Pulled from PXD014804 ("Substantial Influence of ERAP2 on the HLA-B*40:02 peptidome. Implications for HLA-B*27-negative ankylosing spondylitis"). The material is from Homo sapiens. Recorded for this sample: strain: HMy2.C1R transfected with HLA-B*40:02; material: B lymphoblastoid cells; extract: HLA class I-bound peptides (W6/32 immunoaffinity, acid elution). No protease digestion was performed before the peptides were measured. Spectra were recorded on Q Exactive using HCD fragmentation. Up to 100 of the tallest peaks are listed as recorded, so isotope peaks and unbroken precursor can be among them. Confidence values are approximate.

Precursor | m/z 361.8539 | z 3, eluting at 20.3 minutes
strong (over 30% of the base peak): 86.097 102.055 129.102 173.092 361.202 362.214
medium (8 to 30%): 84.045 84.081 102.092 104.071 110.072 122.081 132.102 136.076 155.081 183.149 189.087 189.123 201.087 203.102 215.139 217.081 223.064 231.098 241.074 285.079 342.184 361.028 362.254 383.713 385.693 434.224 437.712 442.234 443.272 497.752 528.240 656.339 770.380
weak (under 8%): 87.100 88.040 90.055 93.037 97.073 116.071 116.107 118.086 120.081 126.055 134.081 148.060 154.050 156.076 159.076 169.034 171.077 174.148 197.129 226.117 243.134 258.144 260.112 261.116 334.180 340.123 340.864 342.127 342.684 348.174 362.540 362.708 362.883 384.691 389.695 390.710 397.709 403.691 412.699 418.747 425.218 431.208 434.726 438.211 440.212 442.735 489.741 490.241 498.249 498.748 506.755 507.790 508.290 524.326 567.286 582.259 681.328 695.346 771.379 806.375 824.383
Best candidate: AEINKSDHVA (99%)
Modified residues: none
Explained intensity: 32%
Cleavages seen: 7 of 9
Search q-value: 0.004
Source protein: Sacsin (SACS, Q9NZJ4)
Measured neutral mass: 1082.540 Da
Order not shown by the fragments: S6-H8
Fragment assignments: immonium E-H2O at 84.05; immonium K-NH3 at 84.08; immonium L/I at 86.10; immonium L/I isotope at 87.10; immonium D at 88.04; y1 at 90.06; immonium E at 102.06; immonium H at 110.07; a2 at 173.09; y2 at 189.12; b2 at 201.09; int(SDH) at 340.12; y7 2+ at 385.69; y8 2+ at 442.23; y8 2+ isotope at 442.74; b9 2+ at 497.75; y9 2+ at 506.76; y5 at 528.24; y6 at 656.34; y7 at 770.38; y7 isotope at 771.38